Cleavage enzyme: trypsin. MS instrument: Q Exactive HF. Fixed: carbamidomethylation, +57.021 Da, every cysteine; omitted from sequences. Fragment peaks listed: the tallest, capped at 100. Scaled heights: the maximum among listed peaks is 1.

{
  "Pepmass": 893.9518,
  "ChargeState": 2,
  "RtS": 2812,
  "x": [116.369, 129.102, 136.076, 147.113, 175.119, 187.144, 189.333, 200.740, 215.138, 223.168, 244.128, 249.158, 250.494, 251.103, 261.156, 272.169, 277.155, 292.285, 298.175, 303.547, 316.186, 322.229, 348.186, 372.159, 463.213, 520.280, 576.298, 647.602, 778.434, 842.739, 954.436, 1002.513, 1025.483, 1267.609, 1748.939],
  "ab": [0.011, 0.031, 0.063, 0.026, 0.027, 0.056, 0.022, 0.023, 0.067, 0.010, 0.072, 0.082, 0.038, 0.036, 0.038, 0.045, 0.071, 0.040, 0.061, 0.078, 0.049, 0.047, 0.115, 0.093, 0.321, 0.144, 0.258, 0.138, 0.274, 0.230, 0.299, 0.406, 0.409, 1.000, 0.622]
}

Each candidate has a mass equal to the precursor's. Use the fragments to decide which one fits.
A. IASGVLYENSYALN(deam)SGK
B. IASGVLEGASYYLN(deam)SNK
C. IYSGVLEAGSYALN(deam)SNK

Answer: C
The b and y ions that match come to 2 for A, 5 for B and 10 for C.

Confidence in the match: 90%
Fragment annotation:
y12 1267.609
y10 1025.483
y4 463.213
y9 954.436
y5 576.298
b5 520.280
y3 348.186
a2 249.158
y2-NH3 244.128
b2 277.155
Y immonium 136.076
y2 261.156
YS internal 251.103
y1-H2O 129.102
y1 147.113